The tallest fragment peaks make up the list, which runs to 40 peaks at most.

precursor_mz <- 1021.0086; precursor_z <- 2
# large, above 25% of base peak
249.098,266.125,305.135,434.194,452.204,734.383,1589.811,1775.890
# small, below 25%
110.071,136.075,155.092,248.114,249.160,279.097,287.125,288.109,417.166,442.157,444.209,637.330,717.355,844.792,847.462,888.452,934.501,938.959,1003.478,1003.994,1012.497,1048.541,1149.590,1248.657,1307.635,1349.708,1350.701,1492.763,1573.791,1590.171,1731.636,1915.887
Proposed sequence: HQWPE(me)TVTNSIPPYTTR
Confidence: 0.90
Modifications: methylation on E5 | Precursor error: -1.9 ppm | Intensity explained: 81% | Precursor neutral mass: 2040.003 Da
Peaks accounted for:
  637.330 y5
  734.383 y6
  847.462 y7
  934.501 y8
  1048.541 y9
  1149.590 y10
  1248.657 y11
  1349.708 y12
  1492.763 y13
  1589.811 y14
  1775.890 y15
  888.452 y15++
  266.125 b2
  452.204 b3
  1307.635 b11
  717.355 y6-NH3
  248.114 b2-H2O
  249.098 b2-NH3
  434.194 b3-H2O
  1012.497 p-NH3++
  110.071 Imm-H
  136.075 Imm-Y
  1350.701 y12 isotope

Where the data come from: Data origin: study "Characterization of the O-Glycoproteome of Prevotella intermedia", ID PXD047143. The sample originates from Prevotella intermedia ATCC 25611 = DSM 20706. The sample: strain: ATCC 25611. The digest was prepared with trypsin. What were the spectra measured on? Orbitrap Fusion Lumos.